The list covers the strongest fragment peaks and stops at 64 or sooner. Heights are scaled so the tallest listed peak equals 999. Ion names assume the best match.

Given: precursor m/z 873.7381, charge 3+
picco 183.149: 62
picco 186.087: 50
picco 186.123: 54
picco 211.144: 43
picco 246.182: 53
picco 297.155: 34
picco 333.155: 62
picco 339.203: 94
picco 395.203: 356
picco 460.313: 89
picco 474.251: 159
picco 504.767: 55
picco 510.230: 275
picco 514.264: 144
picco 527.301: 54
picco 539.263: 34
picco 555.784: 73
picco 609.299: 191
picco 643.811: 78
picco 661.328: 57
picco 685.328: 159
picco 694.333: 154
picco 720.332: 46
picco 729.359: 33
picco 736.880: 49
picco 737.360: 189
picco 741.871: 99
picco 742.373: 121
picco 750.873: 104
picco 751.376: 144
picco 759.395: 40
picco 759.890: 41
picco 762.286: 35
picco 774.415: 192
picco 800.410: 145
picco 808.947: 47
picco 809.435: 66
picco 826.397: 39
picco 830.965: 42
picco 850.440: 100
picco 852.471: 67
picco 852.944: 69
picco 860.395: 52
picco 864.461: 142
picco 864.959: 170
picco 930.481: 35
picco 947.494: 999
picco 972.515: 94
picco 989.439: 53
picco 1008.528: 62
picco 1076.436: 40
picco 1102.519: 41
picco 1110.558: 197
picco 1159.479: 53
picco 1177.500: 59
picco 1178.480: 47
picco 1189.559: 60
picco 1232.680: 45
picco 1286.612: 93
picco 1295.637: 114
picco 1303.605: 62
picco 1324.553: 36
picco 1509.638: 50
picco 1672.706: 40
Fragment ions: 395.203 -> y3 +GYR; 510.230 -> y4 +N[+0.9840]; 609.299 -> y5 +V; 737.360 -> y6 +Q; 850.440 -> y7 +L; 947.494 -> y8 +P; 474.251 -> y8++; 1110.558 -> y9 +Y; 555.784 -> y9++; 1295.637 -> y11 +GQ; 1076.436 -> b9; 1177.500 -> b10 +T; 1324.553 -> b11 +F; 1509.638 -> b13 +GQ; 1672.706 -> b14 +Y; 720.332 -> y6-NH3; 297.155 -> b3-H2O; 1159.479 -> b10-H2O; 183.149 -> int(PL-CO); 186.087 -> int(GQ); 186.123 -> int(GK); 211.144 -> int(PL); 333.155 -> int(FGQ); 339.203 -> int(PLQ); 762.286 -> int(PFC[+57.0215]NNE)
Best candidate: EGKPFC[+57.0215]NNETFGQYPLQVN[+0.9840]GYR
Confidence in the match: 0.90
Also possible: none close
Formula: C116H167N31O37S
Matched intensity: 52%
Protein match: Ubiquitin carboxyl-terminal hydrolase 28 (USP28, Q96RU2)
Position in protein: 303-324
Protein's organism: Homo sapiens
Neutral mass: 2618.192 Da

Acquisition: Sampled organism(s): Homo sapiens. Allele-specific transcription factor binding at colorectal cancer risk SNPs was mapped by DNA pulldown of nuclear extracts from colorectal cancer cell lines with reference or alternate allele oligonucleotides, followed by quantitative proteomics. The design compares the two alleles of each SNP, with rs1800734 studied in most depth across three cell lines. Sample conditions: strain: LoVo. enzyme=trypsin. MS/MS fragmentation: HCD.